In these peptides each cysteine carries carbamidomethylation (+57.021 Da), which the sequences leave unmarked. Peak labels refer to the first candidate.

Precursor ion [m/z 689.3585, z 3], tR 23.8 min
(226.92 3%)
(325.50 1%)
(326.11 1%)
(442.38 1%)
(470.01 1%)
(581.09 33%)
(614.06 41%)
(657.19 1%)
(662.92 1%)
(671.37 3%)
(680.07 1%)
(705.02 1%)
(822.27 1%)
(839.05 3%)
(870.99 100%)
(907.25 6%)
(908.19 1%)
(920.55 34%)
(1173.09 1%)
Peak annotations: 657.19 [y6] | 870.99 [y15^2+] | 581.09 [y15^3+] | 920.55 [y16^2+ +V] | 614.06 [y16^3+] | 226.92 [b2 +LI] | 326.11 [b3 +V]
Possible identities:
#1 LIVPAM[Oxidation]NQHM[Oxidation]LENPATVR (weak, 60%)
Neutral mass: 2065.054 Da

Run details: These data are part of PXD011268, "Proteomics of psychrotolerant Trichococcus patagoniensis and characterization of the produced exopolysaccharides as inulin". The sample comes from Trichococcus patagoniensis. Sample conditions: strain: DSM 18806T; material: cells; treatment: growth at 0 °C; extract: French press lysate, in-gel tryptic digest; fraction: gel slice c. Digestion of the proteins employed trypsin. The spectra come from LTQ Orbitrap, and fragmentation was by CID. The fragment scans are low resolution (about ±0.5 m/z).